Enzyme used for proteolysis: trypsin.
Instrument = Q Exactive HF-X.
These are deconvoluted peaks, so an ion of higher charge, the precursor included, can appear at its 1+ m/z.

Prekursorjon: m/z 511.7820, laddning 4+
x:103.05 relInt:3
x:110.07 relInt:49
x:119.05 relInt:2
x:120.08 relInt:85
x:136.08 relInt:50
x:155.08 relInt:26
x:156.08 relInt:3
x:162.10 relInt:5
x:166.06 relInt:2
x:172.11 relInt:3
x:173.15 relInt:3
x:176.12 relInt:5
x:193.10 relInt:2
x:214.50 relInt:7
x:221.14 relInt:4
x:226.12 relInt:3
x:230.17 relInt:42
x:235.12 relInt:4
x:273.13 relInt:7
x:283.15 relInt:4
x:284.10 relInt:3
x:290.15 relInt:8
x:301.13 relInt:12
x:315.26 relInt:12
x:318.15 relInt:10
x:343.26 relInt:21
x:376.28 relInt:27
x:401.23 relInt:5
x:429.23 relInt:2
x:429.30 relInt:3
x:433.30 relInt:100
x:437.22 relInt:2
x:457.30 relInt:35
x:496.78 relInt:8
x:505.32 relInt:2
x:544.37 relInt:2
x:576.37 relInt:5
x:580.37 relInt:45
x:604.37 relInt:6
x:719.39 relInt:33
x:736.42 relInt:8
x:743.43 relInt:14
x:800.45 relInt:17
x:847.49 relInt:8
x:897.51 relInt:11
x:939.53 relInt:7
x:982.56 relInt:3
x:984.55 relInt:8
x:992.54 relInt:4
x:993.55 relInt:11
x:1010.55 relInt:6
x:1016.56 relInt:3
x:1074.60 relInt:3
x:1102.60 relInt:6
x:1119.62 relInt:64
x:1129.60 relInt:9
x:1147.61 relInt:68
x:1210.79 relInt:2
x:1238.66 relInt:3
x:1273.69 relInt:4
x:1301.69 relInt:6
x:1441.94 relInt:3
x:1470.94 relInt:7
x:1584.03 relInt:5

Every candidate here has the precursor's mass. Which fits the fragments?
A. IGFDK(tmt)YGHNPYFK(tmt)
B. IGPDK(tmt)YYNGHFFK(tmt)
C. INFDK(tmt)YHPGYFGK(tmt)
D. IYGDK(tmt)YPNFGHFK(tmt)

(C)

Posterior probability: 0.99
What each peak is: 110.07 -> immonium H, 120.08 -> immonium F, 136.08 -> immonium Y, 155.08 -> int. PG, 230.17 -> whole tag, 235.12 -> int. HP, 273.13 -> int. YH-CO, 301.13 -> int. YH, 318.15 -> int. PGY, 376.28 -> y1, 433.30 -> y2, 496.78 -> b6-H2O^2+, 580.37 -> y3, 743.43 -> y4, 800.45 -> y5, 847.49 -> b5, 897.51 -> y6, 982.56 -> a6, 992.54 -> b6-H2O, 1010.55 -> b6, 1119.62 -> a7, 1129.60 -> b7-H2O, 1147.61 -> b7, 1273.69 -> a9, 1301.69 -> b9